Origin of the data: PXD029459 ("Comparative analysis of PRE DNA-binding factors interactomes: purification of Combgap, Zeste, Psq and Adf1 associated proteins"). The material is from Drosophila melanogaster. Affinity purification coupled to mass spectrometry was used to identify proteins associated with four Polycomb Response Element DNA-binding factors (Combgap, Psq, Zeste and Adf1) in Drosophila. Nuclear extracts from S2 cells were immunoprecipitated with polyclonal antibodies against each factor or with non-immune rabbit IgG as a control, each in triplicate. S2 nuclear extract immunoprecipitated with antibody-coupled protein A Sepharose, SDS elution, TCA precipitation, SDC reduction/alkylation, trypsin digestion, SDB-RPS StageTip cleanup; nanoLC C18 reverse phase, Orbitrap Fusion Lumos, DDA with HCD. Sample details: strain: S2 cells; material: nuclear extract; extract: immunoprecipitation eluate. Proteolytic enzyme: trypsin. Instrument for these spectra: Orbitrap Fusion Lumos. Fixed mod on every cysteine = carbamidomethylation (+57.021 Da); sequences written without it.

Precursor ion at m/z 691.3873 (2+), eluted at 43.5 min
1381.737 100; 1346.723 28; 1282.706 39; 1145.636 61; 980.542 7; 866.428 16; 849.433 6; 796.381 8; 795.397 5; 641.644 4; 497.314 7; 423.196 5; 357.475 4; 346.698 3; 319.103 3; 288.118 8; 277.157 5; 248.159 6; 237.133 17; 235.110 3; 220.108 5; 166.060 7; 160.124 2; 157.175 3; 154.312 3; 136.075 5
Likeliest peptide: VHGEVSVAELITK
Reliability: good, 90%
Also possible: nothing close
Molecular formula: C61H104N16O20
Share of listed intensity explained: 25%
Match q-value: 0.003
Protein match: threonine--tRNA ligase (ThrRS, Q8MRL7)
Species: Drosophila melanogaster
Neutral mass: 1380.760 Da
Fragment assignments:
y11 1145.636
b2 237.133
y2 248.159
b4 423.196